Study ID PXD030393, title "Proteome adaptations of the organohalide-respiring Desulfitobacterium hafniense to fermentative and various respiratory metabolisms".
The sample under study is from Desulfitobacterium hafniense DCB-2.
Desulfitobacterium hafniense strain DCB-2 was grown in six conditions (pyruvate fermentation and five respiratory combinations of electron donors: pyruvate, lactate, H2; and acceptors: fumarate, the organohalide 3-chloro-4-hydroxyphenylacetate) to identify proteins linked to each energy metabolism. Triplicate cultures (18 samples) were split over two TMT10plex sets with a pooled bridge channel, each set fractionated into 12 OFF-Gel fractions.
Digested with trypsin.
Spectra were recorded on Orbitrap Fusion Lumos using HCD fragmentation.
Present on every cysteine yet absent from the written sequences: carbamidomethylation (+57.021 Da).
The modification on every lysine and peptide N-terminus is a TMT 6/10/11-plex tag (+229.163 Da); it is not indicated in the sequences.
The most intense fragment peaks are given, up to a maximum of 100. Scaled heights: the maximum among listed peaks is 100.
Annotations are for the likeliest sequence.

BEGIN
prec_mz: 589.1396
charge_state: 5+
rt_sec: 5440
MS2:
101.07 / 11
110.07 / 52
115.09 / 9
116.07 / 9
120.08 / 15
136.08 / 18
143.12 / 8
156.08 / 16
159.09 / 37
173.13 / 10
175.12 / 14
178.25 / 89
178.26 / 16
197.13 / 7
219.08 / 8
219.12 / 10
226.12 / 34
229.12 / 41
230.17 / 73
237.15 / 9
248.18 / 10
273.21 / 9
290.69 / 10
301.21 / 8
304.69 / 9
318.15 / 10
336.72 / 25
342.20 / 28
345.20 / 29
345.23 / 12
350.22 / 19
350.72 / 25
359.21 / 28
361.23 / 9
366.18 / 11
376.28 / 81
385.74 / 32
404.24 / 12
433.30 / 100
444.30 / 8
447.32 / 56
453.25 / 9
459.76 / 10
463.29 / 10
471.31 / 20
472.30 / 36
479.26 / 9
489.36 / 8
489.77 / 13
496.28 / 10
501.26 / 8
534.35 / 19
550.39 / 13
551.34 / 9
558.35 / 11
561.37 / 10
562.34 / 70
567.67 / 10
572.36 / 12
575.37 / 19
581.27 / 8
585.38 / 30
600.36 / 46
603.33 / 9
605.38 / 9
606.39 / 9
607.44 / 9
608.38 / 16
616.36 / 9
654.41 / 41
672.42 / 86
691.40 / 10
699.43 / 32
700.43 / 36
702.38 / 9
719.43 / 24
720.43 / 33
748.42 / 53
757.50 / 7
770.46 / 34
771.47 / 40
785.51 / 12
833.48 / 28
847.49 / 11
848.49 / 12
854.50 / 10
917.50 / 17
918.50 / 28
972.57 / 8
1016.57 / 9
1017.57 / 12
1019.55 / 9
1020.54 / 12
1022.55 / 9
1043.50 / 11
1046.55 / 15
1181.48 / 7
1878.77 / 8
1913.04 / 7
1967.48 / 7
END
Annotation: 376.28 y1 | 447.32 y2 | 575.37 y3 | 336.72 y4++ | 359.21 b1 | 472.30 b2 | 585.38 b3 | 672.42 b4 | 785.51 b5 | 558.35 y3-NH3 | 654.41 b4-H2O | 444.30 a2 | 757.50 a5 | 366.18 int(VHE) | 453.25 int(NPQI) | 479.26 int(IVHE) | 101.07 imm Q | 110.07 imm H | 230.17 whole tag
Best match: ELISIQGGNPQIVHEPSQLPQAK (high, 90%)
Chemical formula: C125[13C]8H219N33[15N]2O39 | Calculated mass: 2940.6439 Da | Mass error: +6.0 ppm | Explained intensity: 29% | Residues the ladder does not order: Q6-L19